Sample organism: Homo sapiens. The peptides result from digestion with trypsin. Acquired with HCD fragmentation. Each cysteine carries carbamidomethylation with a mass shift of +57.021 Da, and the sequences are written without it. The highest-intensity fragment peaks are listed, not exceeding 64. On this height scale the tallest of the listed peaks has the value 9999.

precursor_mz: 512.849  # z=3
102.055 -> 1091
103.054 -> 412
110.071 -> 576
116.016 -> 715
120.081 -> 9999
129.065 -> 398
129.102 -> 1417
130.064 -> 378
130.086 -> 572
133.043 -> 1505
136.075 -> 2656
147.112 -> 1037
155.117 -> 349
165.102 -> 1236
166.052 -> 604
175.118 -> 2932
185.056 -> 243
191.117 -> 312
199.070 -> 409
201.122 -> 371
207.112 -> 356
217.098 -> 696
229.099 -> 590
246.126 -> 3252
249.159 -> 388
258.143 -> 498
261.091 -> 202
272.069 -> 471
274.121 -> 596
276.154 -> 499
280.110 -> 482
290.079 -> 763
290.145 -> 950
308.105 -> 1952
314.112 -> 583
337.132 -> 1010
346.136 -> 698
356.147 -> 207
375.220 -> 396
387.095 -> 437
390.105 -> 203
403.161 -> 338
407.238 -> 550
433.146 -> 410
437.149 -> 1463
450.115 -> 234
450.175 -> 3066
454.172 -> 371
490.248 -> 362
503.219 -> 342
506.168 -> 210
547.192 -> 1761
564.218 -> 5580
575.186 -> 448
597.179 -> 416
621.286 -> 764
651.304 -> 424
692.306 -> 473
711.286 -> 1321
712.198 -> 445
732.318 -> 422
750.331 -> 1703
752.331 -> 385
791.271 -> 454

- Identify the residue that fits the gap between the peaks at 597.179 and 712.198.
  The interval measures 115.019 and matches aspartate (D), residue mass 115.027.

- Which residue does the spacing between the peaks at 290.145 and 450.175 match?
  Here the gap is 160.030, a match for cysteine (C) with carbamidomethylation with its residue mass of 160.031.

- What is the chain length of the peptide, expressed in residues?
  11 amino acid residues.

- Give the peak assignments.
  175.118 is y1, 290.145 is y2, 450.175 is y3, 564.218 is y4, 711.286 is y5, 356.147 is y5 2+, 308.105 is b2, 437.149 is b3, 597.179 is b4, 712.198 is b5, 433.146 is y3-NH3, 547.192 is y4-NH3, 280.110 is a2, 272.069 is int. CE-H2O, 290.079 is int. CE, 390.105 is int. CDN, 102.055 is imm E, 120.081 is imm F, 133.043 is imm C(cam)

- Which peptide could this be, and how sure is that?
  FCECDNFNCDR
ID confidence: firm

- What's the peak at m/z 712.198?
  The peak at m/z 712.198 belongs to b5, i.e. the first 5 residues (FCECD), charge 1+.